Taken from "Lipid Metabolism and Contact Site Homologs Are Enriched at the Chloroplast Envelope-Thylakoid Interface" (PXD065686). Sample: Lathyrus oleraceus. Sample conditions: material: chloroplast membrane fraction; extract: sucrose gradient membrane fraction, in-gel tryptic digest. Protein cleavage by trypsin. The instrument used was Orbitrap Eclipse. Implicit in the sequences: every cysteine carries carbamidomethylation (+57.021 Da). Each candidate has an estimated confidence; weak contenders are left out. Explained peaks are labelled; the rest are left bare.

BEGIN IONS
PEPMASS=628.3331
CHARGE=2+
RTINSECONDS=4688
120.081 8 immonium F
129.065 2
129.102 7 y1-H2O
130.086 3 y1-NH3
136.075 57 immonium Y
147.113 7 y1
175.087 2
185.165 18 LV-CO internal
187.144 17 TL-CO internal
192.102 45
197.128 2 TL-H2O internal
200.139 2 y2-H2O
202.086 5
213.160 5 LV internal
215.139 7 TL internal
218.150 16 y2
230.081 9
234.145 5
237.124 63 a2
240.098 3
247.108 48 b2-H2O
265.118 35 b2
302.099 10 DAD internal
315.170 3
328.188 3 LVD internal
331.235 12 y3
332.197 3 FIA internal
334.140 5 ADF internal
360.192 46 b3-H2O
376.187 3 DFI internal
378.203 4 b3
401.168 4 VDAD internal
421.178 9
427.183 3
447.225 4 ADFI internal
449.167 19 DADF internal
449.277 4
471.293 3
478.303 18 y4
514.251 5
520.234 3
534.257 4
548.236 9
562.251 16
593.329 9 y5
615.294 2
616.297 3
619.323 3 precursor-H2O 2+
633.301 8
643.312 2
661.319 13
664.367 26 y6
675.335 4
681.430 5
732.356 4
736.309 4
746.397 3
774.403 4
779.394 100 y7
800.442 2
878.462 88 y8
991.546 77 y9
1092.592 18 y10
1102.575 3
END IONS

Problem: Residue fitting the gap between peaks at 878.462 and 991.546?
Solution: The spacing of 113.084 matches leucine or isoleucine (L/I), whose residue mass is 113.084.

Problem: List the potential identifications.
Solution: YTLVDADFIAK
How sure: very strong, 99%